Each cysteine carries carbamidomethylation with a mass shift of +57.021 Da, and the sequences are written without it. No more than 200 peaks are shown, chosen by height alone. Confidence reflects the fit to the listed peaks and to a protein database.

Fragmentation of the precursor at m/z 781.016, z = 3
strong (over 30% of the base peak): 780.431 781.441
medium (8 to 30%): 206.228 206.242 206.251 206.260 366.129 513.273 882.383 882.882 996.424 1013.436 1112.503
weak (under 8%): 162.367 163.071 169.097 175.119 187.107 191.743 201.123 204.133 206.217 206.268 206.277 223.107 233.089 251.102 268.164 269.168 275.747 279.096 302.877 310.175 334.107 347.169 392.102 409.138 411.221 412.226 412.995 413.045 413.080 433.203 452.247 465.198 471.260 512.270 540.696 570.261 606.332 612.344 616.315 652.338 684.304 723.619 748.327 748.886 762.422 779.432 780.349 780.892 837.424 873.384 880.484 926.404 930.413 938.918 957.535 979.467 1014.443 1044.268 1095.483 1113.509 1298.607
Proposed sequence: VSYDLGSGM[+31.9898]TSVVSNQNHNDGK
Confidence in the match: 0.85
Elemental formula: C94H149N29O39S
From protein: Laminin subunit alpha-2 (Lama2, Q60675)
Location: 2396-2417
Organism: Mus musculus
Ions assigned:
1013.436: y9
882.383: y17++
366.129: int SYD
1112.503: y10
882.882: y17++ isotope
187.107: b2
204.133: y2
169.097: b2-H2O
1095.483: y10-NH3
1113.509: y10 isotope
1298.607: y12
873.384: y17-H2O++
570.261: y5
1014.443: y9 isotope
684.304: y6
926.404: y8
465.198: b4
433.203: y4
930.413: y18-NH3++
938.918: y18++
409.138: int SGM[+31.9898]T

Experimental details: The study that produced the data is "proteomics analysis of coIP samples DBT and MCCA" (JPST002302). Sample origin: Mus musculus. Recorded for this sample: treatment: anti-MCCA antibody pull-down. The proteins were cleaved with trypsin. For these measurements the instrument was Q Exactive and fragmentation was done by HCD.